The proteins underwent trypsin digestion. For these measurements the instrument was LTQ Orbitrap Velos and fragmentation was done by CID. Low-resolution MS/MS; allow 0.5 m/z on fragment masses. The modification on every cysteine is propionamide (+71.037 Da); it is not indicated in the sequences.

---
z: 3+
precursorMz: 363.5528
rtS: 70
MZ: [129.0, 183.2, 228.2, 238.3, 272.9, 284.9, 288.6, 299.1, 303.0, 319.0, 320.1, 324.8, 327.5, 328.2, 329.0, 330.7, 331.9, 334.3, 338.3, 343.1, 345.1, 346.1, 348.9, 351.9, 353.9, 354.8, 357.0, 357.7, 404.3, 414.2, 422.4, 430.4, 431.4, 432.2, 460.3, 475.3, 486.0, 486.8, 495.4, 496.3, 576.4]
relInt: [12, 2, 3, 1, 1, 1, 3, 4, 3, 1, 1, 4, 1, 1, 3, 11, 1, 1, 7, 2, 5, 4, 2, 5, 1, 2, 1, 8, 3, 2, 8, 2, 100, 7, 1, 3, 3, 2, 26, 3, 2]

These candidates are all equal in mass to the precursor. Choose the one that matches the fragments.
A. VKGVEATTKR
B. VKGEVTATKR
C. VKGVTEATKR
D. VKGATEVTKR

B

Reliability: 99%
Annotation:
* 431.4 = y8++
* 495.4 = y9++
* 330.7 = y9+++
* 338.3 = y6++
* 475.3 = y4
* 228.2 = b2
* 288.6 = y5++
* 404.3 = y3
* 343.1 = b7++
* 576.4 = y5